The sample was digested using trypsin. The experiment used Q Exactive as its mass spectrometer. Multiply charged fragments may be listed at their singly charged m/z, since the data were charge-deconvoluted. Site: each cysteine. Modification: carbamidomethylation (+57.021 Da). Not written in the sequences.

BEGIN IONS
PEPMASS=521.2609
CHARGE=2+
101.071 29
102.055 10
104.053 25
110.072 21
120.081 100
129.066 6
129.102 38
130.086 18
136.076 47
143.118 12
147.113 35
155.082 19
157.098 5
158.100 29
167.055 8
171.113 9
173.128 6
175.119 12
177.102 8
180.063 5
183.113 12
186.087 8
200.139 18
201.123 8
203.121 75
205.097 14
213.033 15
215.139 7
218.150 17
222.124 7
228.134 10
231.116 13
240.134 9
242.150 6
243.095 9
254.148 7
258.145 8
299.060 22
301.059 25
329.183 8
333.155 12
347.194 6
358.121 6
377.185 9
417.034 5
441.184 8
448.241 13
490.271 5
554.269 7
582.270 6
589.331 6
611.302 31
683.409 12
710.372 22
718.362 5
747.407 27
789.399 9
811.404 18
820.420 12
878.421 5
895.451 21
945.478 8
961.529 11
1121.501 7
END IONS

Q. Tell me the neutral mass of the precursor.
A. The m/z less the proton mass (1.00728), all multiplied by 2, is 1040.507 Da.

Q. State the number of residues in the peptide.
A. Number of residues: 9.

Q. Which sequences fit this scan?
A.
* MVGTVIM[Oxidation]M[Oxidation]K 99%

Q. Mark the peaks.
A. 104.053 [imm(M)] | 129.102 [y1-18] | 130.086 [y1-17] | 147.113 [y1] | 203.121 [a2] | 231.116 [b2] | 377.185 [y3-64] | 441.184 [y3] | 490.271 [y4-64] | 554.269 [y4] | 747.407 [y7-64] | 811.404 [y7]

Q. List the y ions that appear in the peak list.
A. y1, y3, y4 and y7.

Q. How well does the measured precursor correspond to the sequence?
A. The m/z calculates to 521.2607, so the error is +0.4 ppm.

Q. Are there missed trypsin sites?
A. It has none.